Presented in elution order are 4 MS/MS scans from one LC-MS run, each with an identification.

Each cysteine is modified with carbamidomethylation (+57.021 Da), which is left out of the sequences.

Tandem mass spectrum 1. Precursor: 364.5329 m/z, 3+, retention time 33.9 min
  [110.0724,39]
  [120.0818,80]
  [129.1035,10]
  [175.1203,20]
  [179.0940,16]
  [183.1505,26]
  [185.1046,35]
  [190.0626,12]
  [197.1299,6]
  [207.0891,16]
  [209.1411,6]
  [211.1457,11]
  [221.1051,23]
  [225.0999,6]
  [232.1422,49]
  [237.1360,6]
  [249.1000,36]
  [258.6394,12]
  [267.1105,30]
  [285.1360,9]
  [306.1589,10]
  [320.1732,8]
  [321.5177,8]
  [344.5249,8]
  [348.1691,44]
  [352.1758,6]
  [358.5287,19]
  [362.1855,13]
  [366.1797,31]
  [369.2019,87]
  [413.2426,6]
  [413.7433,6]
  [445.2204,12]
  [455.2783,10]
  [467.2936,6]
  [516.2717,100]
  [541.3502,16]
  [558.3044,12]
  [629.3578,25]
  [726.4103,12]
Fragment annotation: 175.1203 y_1+ +R | 232.1422 y_2+ +G | 369.2019 y_3+ +H | 185.1046 y_3++ | 516.2717 y_4+ +F | 258.6394 y_4++ | 629.3578 y_5+ +I | 726.4103 y_6+ +P | 413.2426 y_7++ +V | 321.5177 y_8+++ +H | 267.1105 b_2+ +[Acetyl]-SH | 366.1797 b_3+ +V | 352.1758 y_3-NH3+ | 249.1000 b_2-H2O+ | 348.1691 b_3-H2O+ | 445.2204 b_4-H2O+ | 558.3044 b_5-H2O+ | 358.5287 p-H2O+++ | 183.1505 PI-CO internal | 197.1299 VP internal | 209.1411 HV-CO internal | 211.1457 PI internal | 237.1360 HV internal | 285.1360 FH internal | 110.0724 imm. H | 120.0818 imm. F | 413.7433 y_7++ iso1
Possible peptides:
* [Acetyl]-SHVPIFHGR 99%
Chemical formula: C50H74N16O12
Calculated monoisotopic mass: 1090.5672 Da
Mass error: +8.8 ppm
Explained intensity: 83%
Protein match: Killer cell immunoglobulin-like receptor 3DL2 (KIR3DL2, P43630)
Species: Homo sapiens

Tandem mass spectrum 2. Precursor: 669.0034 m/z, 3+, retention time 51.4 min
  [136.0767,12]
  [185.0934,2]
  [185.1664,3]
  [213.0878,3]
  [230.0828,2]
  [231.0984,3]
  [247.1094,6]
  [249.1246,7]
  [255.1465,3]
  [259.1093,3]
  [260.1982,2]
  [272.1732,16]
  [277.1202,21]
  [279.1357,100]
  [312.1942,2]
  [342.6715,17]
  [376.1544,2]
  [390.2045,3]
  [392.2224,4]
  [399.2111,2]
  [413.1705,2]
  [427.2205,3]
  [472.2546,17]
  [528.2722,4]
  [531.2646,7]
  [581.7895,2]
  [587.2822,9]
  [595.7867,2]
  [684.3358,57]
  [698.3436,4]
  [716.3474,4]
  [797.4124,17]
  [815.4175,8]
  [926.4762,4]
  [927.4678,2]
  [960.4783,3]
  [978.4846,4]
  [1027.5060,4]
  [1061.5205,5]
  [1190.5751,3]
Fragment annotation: 272.1732 y_2+ +PR | 472.2546 y_4+ +AE | 587.2822 y_5+ +N[Deamidated] | 684.3358 y_6+ +P | 342.6715 y_6++ | 797.4124 y_7+ +L | 399.2111 y_7++ | 1027.5060 y_9+ +TE | 1190.5751 y_10+ +Y | 595.7867 y_10++ | 312.1942 b_3+ +TPL | 528.2722 b_5+ +TD | 716.3474 b_7+ +TS | 815.4175 b_8+ +V | 978.4846 b_9+ +Y | 255.1465 y_2-NH3+ | 390.2045 y_7-H2O++ | 698.3436 b_7-H2O+ | 960.4783 b_9-H2O+ | 1061.5205 b_10-H2O+ | 185.0934 PN[Deamidated]-CO internal | 213.0878 PN[Deamidated] internal | 231.0984 TE internal | 413.1705 PN[Deamidated]AE internal | 427.2205 PLTD internal | 136.0767 imm. Y
Possible peptides:
* TPLTDTSVYTELPN[Deamidated]AEPR 99%
Chemical formula: C87H137N21O33
Calculated monoisotopic mass: 2003.9688 Da
Mass error: +9.8 ppm
Explained intensity: 57%
Protein match: Killer cell immunoglobulin-like receptor 3DL2 (KIR3DL2, P43630)
Species: Homo sapiens

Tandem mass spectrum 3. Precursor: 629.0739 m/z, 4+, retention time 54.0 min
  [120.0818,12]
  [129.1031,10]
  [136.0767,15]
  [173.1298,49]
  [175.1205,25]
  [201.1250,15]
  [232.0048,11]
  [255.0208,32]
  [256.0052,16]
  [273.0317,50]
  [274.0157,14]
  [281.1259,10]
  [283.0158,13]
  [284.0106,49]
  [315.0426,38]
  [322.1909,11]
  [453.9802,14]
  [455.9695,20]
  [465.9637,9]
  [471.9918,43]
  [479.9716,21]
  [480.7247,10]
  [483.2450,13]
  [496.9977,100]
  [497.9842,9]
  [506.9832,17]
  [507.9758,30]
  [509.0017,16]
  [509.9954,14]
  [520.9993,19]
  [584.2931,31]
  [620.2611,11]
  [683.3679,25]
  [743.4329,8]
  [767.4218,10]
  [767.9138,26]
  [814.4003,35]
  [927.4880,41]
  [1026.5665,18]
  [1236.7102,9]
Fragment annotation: 175.1205 y_1+ +R | 483.2450 y_4+ +GNH | 584.2931 y_5+ +T | 683.3679 y_6+ +V | 814.4003 y_7+ +M | 927.4880 y_8+ +I | 1026.5665 y_9+ +V | 1236.7102 y_11+ +PL | 767.9138 y_14++ +PSN
Possible peptides:
* [Acetyl]-PHSLTGWSAPSNPLVIMVTGNHR 90%
Chemical formula: C111H173N33O32S
Calculated monoisotopic mass: 2512.2645 Da
Mass error: +0.8 ppm
Explained intensity: 24%
Protein match: Killer cell immunoglobulin-like receptor 3DL2 (KIR3DL2, P43630)
Species: Homo sapiens

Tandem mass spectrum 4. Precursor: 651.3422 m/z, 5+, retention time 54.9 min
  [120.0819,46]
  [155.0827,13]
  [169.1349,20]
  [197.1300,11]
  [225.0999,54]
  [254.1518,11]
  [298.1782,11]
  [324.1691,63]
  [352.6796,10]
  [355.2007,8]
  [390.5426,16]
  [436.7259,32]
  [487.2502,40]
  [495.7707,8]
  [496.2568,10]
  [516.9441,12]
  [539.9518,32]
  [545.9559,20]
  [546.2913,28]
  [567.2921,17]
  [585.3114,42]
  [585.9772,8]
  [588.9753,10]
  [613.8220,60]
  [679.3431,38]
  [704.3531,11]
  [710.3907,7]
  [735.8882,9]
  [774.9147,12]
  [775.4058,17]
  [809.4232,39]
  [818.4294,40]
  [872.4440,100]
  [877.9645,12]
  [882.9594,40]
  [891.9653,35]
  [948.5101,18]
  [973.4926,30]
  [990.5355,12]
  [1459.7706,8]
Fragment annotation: 496.2568 y_4+ | 567.2921 y_5+ +A | 704.3531 y_6+ +H | 352.6796 y_6++ | 872.4440 y_8+ +PA | 436.7259 y_8++ | 973.4926 y_9+ +T | 487.2502 y_9++ | 585.3114 y_11++ +PV | 390.5426 y_11+++ | 613.8220 y_12++ +G | 679.3431 y_13++ +M | 735.8882 y_14++ +I | 809.4232 y_15++ +F | 539.9518 y_15+++ | 225.0999 b_2+ +SH | 324.1691 b_3+ +V | 818.4294 b_7+ | 710.3907 b_12++ | 774.9147 b_13++ +E | 516.9441 b_13+++ | 545.9559 b_14+++ +S | 891.9653 b_15++ +F | 948.5101 b_16++ +I | 882.9594 b_15-H2O++ | 155.0827 GP internal | 169.1349 VP-CO internal | 197.1300 VP internal | 254.1518 GPV internal | 298.1782 PVT internal | 355.2007 GPVT internal | 120.0819 imm. F | 546.2913 b_14+++ iso1
Possible peptides:
* SHVPIFHGRIFQESFIMGPVTPAHAGTYR 99%
Chemical formula: C150H222N42O38S
Calculated monoisotopic mass: 3251.6451 Da
Mass error: +9.1 ppm
Explained intensity: 93%
Protein match: Killer cell immunoglobulin-like receptor 3DL2 (KIR3DL2, P43630)
Species: Homo sapiens

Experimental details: Derived from Homo sapiens. Proteins were proteolysed with trypsin. Fragmentation mode: HCD.